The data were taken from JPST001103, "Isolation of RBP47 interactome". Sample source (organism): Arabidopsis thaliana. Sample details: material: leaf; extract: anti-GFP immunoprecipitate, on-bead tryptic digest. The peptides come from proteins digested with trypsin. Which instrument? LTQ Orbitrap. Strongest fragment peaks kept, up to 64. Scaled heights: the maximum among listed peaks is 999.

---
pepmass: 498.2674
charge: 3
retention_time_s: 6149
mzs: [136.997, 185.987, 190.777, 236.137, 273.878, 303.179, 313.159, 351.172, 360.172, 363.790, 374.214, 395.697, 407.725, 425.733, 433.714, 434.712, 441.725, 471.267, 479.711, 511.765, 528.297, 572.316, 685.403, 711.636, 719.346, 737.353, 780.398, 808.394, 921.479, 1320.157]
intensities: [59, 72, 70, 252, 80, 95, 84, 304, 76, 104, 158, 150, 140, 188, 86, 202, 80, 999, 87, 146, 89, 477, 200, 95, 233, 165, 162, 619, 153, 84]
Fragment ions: 303.179 -> y(3) +AGR; 374.214 -> y(4) +A; 471.267 -> y(5) +P; 236.137 -> y(5)++; 572.316 -> y(6) +T; 685.403 -> y(7) +I; 737.353 -> b(7); 808.394 -> b(8) +A; 921.479 -> b(9) +I; 511.765 -> b(10)++ +T; 719.346 -> b(7)-H2O; 360.172 -> b(7)-H2O++; 395.697 -> b(8)-H2O++; 780.398 -> a(8)
Hits:
* RGFSTTSAITPAAGR - very likely
Molecular formula: C63H105N21O21
Precursor error: +0.7 ppm
Share of listed intensity explained: 68%
Cleavages seen: 6 of 14
Neutral mass: 1491.780 Da